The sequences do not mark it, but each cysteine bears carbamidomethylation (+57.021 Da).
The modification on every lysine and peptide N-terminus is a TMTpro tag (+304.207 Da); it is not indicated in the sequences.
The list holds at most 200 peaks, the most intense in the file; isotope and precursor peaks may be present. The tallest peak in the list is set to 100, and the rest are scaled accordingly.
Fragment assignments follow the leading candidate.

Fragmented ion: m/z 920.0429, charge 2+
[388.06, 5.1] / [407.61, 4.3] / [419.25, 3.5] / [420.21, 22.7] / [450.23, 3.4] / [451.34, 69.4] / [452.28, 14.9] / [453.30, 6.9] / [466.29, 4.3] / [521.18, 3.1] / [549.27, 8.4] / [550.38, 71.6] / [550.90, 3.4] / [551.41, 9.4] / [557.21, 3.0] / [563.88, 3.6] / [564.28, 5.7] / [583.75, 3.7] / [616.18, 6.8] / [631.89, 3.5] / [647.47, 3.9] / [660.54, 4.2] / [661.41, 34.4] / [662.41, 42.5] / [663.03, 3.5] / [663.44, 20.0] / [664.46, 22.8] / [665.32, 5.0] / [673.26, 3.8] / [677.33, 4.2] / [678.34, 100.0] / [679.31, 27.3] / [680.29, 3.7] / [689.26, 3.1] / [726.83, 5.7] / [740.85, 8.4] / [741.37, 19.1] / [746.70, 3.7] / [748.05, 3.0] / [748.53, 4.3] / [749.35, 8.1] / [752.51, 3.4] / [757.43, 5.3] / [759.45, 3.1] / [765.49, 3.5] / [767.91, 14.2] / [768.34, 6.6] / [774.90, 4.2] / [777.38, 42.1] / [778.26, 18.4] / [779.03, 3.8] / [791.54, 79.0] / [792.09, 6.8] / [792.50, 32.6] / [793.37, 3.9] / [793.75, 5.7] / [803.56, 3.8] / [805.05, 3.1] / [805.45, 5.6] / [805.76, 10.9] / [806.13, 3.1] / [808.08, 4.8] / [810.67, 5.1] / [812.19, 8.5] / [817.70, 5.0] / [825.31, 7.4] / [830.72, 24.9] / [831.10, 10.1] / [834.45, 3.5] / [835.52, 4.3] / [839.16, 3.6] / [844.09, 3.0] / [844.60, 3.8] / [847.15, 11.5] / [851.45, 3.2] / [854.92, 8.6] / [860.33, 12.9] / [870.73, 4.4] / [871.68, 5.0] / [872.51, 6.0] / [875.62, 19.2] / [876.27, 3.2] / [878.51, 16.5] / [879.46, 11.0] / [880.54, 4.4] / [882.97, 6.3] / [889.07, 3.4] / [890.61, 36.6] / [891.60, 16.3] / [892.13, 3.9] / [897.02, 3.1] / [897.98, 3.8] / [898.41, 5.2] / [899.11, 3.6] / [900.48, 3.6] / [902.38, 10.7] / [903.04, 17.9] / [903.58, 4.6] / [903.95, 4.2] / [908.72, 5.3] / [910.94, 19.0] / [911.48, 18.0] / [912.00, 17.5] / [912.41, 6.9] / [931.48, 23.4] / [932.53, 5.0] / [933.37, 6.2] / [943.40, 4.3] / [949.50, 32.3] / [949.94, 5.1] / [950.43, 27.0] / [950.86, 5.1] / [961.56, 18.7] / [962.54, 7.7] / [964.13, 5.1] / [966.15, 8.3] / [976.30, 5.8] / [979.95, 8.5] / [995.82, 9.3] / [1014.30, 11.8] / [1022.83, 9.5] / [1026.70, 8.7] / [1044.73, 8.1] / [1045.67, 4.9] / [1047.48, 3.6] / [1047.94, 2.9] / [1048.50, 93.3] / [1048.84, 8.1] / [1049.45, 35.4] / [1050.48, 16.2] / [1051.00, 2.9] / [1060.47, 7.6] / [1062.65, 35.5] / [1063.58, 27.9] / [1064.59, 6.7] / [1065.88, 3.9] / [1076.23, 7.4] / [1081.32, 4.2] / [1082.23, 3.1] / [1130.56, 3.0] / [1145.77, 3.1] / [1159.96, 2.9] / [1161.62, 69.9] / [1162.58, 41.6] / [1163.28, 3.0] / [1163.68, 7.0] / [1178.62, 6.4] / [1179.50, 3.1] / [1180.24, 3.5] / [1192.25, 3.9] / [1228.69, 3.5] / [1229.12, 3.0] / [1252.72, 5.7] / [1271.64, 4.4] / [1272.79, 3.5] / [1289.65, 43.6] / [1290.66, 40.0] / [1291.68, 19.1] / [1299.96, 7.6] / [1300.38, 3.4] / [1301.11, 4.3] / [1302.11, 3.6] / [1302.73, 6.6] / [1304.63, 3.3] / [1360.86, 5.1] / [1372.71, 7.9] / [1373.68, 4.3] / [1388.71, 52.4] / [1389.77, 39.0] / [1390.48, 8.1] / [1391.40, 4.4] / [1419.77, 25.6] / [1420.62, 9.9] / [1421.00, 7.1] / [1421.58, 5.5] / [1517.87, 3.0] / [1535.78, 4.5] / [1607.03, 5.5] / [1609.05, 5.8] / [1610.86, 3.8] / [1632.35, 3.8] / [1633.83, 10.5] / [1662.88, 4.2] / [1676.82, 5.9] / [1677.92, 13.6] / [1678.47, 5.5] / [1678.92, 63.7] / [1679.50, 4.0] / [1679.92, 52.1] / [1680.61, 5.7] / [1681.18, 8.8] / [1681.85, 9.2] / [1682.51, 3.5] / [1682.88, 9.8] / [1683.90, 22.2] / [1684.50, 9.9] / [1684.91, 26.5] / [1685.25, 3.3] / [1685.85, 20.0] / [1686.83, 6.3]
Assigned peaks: 678.34 b3 or y3, 1048.50 b7, 791.54 y4, 550.38 y2, 1161.62 b8 or y8, 451.34 y1, 1388.71 b10, 1289.65 b9, 777.38 b4, 1389.77 b10 isotope, 890.61 y5, 1062.65 y7, 661.41 y3-17, 949.50 b6, 1063.58 y7 isotope, 1419.77 y10, 931.48 b6-18, 420.21 b1, 910.94 precursor-18^2, 961.56 y6, 778.26 b4 isotope, 878.51 b5, 891.60 y5 isotope, 452.28 y1 isotope, 860.33 b5-18, 879.46 b5 isotope, 1420.62 y10 isotope, 549.27 b2, 749.35 a4, 962.54 y6 isotope, 932.53 b6-18 isotope, 1271.64 b9-18, 759.45 b4-18
Peptide call: DEEVTAVLQVK
Reliability: 99%
Could also be: none
Modifications: only the fixed ones; Molecular formula: C69[13C]14H141N15[15N]4O26; Mass error: +3.6 ppm; Share of listed intensity explained: 43%; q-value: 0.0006; Neutral mass: 1838.071 Da

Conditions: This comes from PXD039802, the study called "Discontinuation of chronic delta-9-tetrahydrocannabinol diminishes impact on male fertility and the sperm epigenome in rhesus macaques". The sample derives from Macaca mulatta. Conditions of this sample: run type: fraction series; material: seminal fluid; mixed conditions: pre-THC, moderate THC, heavy THC and post-discontinuation samples plus pooled reference. Protease: trypsin. Analysis was carried out on Orbitrap Fusion. Low-resolution MS/MS; allow 0.5 m/z on fragment masses.